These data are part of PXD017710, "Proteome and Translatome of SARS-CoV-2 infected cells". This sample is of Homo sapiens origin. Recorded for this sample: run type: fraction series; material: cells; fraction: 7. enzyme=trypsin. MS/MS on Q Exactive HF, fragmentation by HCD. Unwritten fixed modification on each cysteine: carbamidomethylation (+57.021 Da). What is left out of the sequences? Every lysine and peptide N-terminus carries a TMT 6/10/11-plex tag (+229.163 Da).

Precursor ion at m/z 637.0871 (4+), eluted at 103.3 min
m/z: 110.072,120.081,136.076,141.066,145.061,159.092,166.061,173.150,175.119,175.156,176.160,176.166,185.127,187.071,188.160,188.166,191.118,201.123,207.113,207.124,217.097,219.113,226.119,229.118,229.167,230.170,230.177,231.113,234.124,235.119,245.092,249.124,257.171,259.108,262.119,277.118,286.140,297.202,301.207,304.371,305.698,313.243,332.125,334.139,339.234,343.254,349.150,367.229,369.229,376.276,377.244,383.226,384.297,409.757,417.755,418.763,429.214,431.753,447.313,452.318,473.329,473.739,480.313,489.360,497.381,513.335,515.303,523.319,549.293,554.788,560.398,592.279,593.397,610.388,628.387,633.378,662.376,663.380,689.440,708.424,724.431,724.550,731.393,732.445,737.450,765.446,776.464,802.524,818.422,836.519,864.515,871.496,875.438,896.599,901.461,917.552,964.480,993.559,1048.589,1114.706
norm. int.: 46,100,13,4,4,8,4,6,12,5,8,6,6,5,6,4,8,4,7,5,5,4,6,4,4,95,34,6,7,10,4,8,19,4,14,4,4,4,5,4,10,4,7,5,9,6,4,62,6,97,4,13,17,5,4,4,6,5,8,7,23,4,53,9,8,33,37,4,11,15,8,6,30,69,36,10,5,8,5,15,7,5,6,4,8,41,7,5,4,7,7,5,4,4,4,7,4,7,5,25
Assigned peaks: 110.072: Imm-H, 120.081: Imm-F, 187.071: internal AD, 191.118: internal FA-CO, 201.123: internal LN(deam)-CO, 207.124: internal PH-CO, 219.113: internal FA, 229.118: internal LN(deam), 230.170: cleaved tag, 234.124: internal FN-CO, 235.119: internal PH, 249.124: internal EF-CO, 257.171: y2^2, 259.108: internal EF-H2O, 262.119: internal FN, 277.118: internal EF, 286.140: internal LN(deam)G, 297.202: b3^2, 305.698: y3^2, 334.139: internal FAD, 339.234: a1, 349.150: internal SFN, 367.229: b1, 376.276: y1, 383.226: b5^2, 452.318: a2, 480.313: b2, 513.335: y2, 593.397: b3, 610.388: y3, 708.424: b4, 724.431: y4, 737.450: a5, 765.446: b5, 836.519: a6, 864.515: b6, 871.496: y5, 993.559: b7
Assignment: HLLN(deam)GVEFADSFNFNPHK (very high)
Modifications: deamidation on N4
Monoisotopic mass: 2544.3167 Da
Precursor mass error: +1.0 ppm
Bond coverage: 12 of 17
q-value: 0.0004
Taxon: Homo sapiens
Residues whose order the peaks leave open: F8-N13